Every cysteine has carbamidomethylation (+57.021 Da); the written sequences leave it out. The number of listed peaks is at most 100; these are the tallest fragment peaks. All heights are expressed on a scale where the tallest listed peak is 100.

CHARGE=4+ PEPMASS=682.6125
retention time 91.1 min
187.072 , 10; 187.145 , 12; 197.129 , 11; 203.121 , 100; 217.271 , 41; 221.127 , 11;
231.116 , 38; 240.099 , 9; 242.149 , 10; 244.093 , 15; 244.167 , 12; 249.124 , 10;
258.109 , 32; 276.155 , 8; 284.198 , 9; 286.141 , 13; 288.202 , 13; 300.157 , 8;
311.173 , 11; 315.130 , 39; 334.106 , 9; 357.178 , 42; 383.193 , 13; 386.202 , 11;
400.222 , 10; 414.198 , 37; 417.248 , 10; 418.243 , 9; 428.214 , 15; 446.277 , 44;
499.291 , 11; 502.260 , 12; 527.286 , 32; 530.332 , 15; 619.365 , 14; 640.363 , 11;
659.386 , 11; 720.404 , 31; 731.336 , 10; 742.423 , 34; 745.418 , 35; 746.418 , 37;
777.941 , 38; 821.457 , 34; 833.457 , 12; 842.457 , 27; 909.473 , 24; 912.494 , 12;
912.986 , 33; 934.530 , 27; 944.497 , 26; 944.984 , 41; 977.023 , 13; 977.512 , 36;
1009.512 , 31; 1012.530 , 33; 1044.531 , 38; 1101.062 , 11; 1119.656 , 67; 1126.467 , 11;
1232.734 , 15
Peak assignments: 242.15 [b3] | 244.09 [internal GAD] | 258.11 [internal ADA] | 284.20 [internal AVI] | 286.14 [internal DAV] | 315.13 [internal GADA] | 334.11 [internal EGM[Oxidation]] | 357.18 [b4] | 428.21 [b5] | 499.29 [a6] | 527.29 [b6] | 619.37 [y5] | 640.36 [b7] | 720.40 [y6] | 742.42 [y14++] | 777.94 [y15++] | 821.46 [y7] | 833.46 [y16-H2O++] | 842.46 [y16++] | 912.49 [y18-CH4SO++] | 934.53 [y8] | 944.50 [y18++] | 944.98 [b20-H2O++] | 1012.53 [y20-CH4SO++] | 1044.53 [y20++] | 1101.06 [y21++] | 1119.66 [y10] | 1232.73 [y11]
Putative IDs:
1. LGADAVIAEGM[Oxidation]EAGGHIGKLTTMTLVR, 99%
Elemental formula: C116H199N33O38S2
Precursor mass error: +4.2 ppm
Matched intensity: 50%
Cleavages seen: 15 of 26
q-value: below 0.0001
Protein match: Probable nitronate monooxygenase (fabK, A0AAX1K2D7)
Protein positions: 129-155
Organism: Streptococcus mutans
Observed mass: 2726.421 Da

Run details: In terms of species, the sample is from Streptococcus mutans serotype C. Sample details: material: cytoplasmic membrane; medium: Terleckyj defined medium; genotype: srtA deletion. Cleavage enzyme: trypsin. The measurements were made on Q Exactive HF.